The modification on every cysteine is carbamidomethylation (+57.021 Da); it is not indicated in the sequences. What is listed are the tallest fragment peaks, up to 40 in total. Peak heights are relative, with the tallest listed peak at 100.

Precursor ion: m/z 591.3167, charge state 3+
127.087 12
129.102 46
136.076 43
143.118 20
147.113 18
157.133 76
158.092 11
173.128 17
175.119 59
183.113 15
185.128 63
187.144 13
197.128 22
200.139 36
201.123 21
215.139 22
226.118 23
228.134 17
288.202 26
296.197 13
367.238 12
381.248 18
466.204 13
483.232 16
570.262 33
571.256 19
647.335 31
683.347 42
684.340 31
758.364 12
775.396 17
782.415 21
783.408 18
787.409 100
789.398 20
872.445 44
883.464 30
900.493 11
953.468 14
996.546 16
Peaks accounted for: 175.119 = y1, 288.202 = y2, 647.335 = y5, 775.396 = y6, 872.445 = y7, 787.409 = b7, 900.493 = b8, 158.092 = y1-17, 758.364 = y6-17, 883.464 = b8-17
Rank 1: RPLFGTDLPQTEEIR
P(correct): 90%
Modifications: none | Elemental formula: C78H126N22O25 | Calculated mass: 1770.9264 Da | Precursor mass error: +1.0 ppm | Explained intensity: 31% | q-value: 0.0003 | Measured neutral mass: 1770.928 Da | Order taken from the database: R1-D7, T11-E13

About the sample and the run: Digestion enzyme: trypsin. Fragmented using HCD.